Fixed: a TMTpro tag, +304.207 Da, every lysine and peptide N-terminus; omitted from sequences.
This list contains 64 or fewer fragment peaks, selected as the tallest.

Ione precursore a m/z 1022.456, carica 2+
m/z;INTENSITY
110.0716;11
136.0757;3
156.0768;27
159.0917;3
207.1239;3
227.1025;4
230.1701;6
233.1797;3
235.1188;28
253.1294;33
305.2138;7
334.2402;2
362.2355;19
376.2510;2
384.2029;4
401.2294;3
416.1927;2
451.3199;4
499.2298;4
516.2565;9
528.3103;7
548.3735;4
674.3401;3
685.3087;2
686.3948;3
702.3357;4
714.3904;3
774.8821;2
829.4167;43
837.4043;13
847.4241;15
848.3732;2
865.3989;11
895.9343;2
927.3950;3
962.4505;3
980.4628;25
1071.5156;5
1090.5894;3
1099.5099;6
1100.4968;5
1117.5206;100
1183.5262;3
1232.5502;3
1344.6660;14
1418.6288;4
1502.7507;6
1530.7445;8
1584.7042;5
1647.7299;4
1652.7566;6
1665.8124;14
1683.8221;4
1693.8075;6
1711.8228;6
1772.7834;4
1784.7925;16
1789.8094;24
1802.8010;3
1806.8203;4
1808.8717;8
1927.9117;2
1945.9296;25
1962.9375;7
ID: GPS[Phospho]WDPFRDWYPH
Conf.: high
Mods: phosphorylation on S3
Formula: C88[13C]7H124N21[15N]2O26P
Calculated monoisotopic mass: 2042.9001 Da
Share of listed intensity explained: 60%
Bond coverage: 7 of 12
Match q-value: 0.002
Protein: Heat shock protein beta-1 (HSPB1, P04792)
Specificity: one end was not made by the enzyme
Fragment annotation:
mz,ion
1117.52,y8
829.42,b5-H3PO4
253.13,y2
235.12,y2-H2O
156.08,y1
362.24,b1
1344.67,b9-H3PO4
865.40,int. PFRDWY
110.07,immonium H
516.26,int. DPFR
1530.74,b10-H3PO4
528.31,b3-H3PO4
305.21,tag ion
1099.51,y8-H2O
1693.81,b11-H3PO4
1100.50,y8-NH3
1584.70,y12-H3PO4
702.34,int. PFRDW
1418.63,y10
927.40,b5
159.09,immonium W
401.23,int. PFR
714.39,b4-H3PO4
136.08,immonium Y
1232.55,y9
895.93,b12-H3PO4++
334.24,a1
416.19,y3

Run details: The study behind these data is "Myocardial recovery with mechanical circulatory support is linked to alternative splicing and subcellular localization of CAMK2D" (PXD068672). Source organism: Homo sapiens. The study looks for molecular signatures of myocardial recovery after left ventricular assist device (LVAD) support in heart failure. Paired pre- and post-LVAD left ventricular samples from responders and non-responders, plus non-failing control hearts, were profiled by TMTpro quantitative proteomics and phosphoproteomics. The sample: material: left ventricular myocardium. Digestion protease: trypsin. Instrument of acquisition: Q Exactive HF-X. Processing: isotope clusters collapsed and converted to charge 1; other peaks left as measured.